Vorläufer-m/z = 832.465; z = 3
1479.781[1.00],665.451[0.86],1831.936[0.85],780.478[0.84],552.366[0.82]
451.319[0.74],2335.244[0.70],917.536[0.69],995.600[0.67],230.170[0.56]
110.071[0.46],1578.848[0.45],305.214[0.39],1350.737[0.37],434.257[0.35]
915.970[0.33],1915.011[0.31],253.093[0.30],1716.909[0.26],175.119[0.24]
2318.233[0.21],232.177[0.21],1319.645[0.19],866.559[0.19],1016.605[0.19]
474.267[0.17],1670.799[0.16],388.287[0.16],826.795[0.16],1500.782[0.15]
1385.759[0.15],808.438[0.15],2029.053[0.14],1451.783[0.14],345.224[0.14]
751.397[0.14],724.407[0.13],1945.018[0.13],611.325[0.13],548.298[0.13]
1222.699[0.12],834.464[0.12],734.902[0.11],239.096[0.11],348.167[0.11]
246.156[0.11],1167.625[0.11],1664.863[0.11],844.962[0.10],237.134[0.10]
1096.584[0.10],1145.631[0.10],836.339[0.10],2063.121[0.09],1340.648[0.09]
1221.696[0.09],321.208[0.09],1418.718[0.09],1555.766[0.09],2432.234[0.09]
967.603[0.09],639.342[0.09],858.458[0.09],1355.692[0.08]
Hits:
- [TMTpro]-EK[TMTpro]EPEEEVHDLTK[TMTpro] (0.99)
Formula: C91[13C]21H182N20[15N]6O36
Calculated mass: 2494.3737 Da
Bond coverage: 11 of 12
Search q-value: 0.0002
Protein: Fermitin family homolog 3 (Fermt3, Q8K1B8)
Location: 154-166
Taxon: Mus musculus
Observed mass: 2494.373 Da
Peaks accounted for: b7 at 1479.781, y3 at 665.451, y4 at 780.478, y2 at 552.366, y1 at 451.319, y5 at 917.536, b3 at 995.600, imm. H at 110.071, b8 at 1578.848, whole tag at 305.214, b6 at 1350.737, b1 at 434.257, b10(2+) at 915.970, internal HD at 253.093, b2 at 866.559, y6 at 1016.605, prec-17(3+) at 826.795, y10 at 1500.782, a7 at 1451.783, b5 iso1 at 1222.699, internal VH at 237.134, b5 at 1221.696, a3 at 967.603, b9(2+) at 858.458

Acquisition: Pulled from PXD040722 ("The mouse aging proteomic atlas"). The analysed material came from Mus musculus. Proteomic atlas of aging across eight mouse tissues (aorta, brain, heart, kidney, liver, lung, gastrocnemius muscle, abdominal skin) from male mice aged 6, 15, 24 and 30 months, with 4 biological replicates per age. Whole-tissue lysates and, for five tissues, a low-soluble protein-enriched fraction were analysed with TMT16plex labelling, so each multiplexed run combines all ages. The sample: strain: C57BL/6J; genotype: wild type; mixed in run: ages 6, 15, 24 and 30 months. The proteins had been digested by trypsin. Spectra from Orbitrap Fusion Lumos.